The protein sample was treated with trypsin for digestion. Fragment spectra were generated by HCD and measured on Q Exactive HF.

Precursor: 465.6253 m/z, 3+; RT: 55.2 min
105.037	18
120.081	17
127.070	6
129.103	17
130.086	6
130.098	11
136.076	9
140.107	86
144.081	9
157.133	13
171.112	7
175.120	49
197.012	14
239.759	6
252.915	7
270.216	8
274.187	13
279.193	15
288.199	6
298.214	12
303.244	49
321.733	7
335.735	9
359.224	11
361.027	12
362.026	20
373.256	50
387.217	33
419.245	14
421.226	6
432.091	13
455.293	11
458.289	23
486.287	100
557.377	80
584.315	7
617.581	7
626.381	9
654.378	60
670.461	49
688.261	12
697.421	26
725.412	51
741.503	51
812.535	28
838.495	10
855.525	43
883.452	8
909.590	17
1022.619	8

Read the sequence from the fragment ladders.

Converting the precursor at m/z 465.6253 (3+) to neutral mass gives 1393.854 Da.

Stepping through the y ions from the C-terminus, beginning from water plus a proton (19.018):
y1 175.120: +156.102 = R
y2 274.187: +99.067 = V
y3 373.256: +99.069 = V
y ion 557.377: +184.121 = maybe A + L/I; order not shown
y ion 670.461: +113.084 = L/I
y ion 741.503: +71.042 = A
y ion 812.535: +71.032 = A
y ion 909.590: +97.055 = P
Delta mass, final y ion to intact peptide (MH+): 485.27 = a stretch of undetermined residues

Reading the b ions from the N-terminus, with a proton (1.007) as the start:
b ion 387.217: +386.210 = a stretch of undetermined residues
b ion 486.287: +99.070 = V
b ion 654.378: +168.091 = maybe A + P; order not shown
b ion 725.412: +71.034 = A
b ion 838.495: +113.083 = L/I
b ion 1022.619: +184.124 = maybe A + L/I; order not shown
The last b ion falls 354.23 short of MH+ minus water, which corresponds to a stretch of undetermined residues

Together the steps give {386.210}VPAAL{184.124}VVR, with each open stretch written as its mass. Each L may be isoleucine.

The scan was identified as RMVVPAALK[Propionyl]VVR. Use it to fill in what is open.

RMV weighs 386.210, for the gap of 386.210.
K[Propionyl] weighs 184.121, for the gap of 184.124.
Peptide mass: 1393.859 Da (calculated).

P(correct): 0.90
Peak labels: 175.120 is y1 | 270.216 is internal LK[Propionyl]-CO | 274.187 is y2 | 279.193 is y4 2+ | 298.214 is internal LK[Propionyl] | 335.735 is y5 2+ | 359.224 is a3 | 373.256 is y3 | 387.217 is b3 | 455.293 is y8 2+ | 458.289 is a4 | 486.287 is b4 | 557.377 is y4 | 626.381 is a6 | 654.378 is b6 | 670.461 is y5 | 697.421 is a7 | 725.412 is b7 | 741.503 is y6 | 812.535 is y7 | 838.495 is b8 | 909.590 is y8 | 1022.619 is b9